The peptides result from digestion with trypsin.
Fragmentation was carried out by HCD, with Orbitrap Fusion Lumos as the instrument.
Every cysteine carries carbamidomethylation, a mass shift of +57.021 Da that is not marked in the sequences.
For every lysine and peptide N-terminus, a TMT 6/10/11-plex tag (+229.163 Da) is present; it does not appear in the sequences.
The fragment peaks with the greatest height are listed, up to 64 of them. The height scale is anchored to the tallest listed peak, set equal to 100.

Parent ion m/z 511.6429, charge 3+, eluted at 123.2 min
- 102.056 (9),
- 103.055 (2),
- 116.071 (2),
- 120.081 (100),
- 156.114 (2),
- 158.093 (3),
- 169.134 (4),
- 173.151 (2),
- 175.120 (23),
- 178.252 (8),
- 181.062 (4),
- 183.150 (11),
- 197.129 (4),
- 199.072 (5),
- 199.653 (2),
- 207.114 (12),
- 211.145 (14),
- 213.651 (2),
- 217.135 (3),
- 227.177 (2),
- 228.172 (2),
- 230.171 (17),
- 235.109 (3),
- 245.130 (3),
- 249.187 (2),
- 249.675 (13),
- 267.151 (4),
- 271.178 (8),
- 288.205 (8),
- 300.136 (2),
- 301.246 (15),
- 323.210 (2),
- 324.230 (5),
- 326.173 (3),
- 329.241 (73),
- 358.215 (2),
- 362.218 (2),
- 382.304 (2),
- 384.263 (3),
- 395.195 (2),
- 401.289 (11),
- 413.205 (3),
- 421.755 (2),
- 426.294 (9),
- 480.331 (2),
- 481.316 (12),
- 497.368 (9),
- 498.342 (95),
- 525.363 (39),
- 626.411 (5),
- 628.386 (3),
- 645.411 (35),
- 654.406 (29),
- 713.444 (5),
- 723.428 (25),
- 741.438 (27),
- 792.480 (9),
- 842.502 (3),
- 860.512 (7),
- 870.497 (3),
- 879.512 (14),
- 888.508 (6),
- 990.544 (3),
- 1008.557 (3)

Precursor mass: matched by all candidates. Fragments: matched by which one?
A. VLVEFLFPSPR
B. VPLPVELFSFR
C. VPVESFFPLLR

Final answer: C, VPVESFFPLLR.

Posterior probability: 0.99
Peak labels: y1 at 175.120; y2 at 288.205; y3 at 401.289; y4 at 498.342; y4 2+ at 249.675; y5 at 645.411; y5 2+ at 323.210; y6 at 792.480; y7 at 879.512; y8 at 1008.557; b1 at 329.241; b2 at 426.294; b3 at 525.363; b4 at 654.406; b5 at 741.438; b6 at 888.508; y1-NH3 at 158.093; y2-NH3 at 271.178; y3-NH3 at 384.263; y4-H2O at 480.331; y4-NH3 at 481.316; y5-NH3 at 628.386; y8-H2O at 990.544; b5-H2O at 723.428; b6-H2O at 870.497; a1 at 301.246; a3 at 497.368; a4 at 626.411; a5 at 713.444; a6 at 860.512; internal-PV-CO at 169.134; internal-PL-CO at 183.150; internal-PV at 197.129; internal-SF-CO at 207.114; internal-PL at 211.145; internal-FP-CO at 217.135; internal-LL at 227.177; internal-SF at 235.109; internal-FP at 245.130; internal-PLL at 324.230; internal-PVE at 326.173; internal-FPL at 358.215; internal-PVES at 413.205; immonium E at 102.056; immonium F at 120.081; cleaved tag at 230.171